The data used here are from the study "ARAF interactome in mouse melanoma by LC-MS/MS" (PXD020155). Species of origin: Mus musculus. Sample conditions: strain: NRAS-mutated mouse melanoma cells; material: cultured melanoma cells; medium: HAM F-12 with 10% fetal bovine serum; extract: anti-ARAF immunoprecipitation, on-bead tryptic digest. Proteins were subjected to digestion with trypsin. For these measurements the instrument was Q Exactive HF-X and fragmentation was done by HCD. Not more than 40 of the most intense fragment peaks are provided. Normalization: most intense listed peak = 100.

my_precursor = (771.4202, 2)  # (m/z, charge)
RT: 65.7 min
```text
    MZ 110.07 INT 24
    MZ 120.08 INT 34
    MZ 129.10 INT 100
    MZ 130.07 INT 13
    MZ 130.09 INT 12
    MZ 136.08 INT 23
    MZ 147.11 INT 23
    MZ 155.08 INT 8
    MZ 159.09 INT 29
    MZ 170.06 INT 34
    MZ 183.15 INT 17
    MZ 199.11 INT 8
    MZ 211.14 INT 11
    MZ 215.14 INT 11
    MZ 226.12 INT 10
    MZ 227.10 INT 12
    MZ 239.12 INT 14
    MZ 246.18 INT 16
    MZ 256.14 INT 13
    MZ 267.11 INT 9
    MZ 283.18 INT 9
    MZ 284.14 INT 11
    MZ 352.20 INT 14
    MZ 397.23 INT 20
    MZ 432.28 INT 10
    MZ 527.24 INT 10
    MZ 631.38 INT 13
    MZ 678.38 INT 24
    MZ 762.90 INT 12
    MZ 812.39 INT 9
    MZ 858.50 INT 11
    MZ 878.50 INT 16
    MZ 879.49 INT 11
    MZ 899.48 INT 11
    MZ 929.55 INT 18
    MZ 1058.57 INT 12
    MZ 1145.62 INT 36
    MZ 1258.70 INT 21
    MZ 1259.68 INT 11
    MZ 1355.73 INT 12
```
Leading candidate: WPLSEAQVQASVVK (99%)
Intensity explained: 60%
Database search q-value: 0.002
Taxon: Mus musculus
Precursor neutral mass: 1540.826 Da
Cleavage: one end was not made by the enzyme
Annotated peaks:
  147.11 y1
  246.18 y2
  432.28 y4
  631.38 y6
  858.50 y8
  929.55 y9
  1058.57 y10
  1145.62 y11
  1258.70 y12
  1355.73 y13
  678.38 y13 2+
  284.14 b2
  397.23 b3
  812.39 b7
  129.10 y1-H2O
  130.09 y1-NH3
  256.14 a2
  762.90 p-NH3 2+
  183.15 int(PL-CO)
  211.14 int(PL)
  159.09 immonium W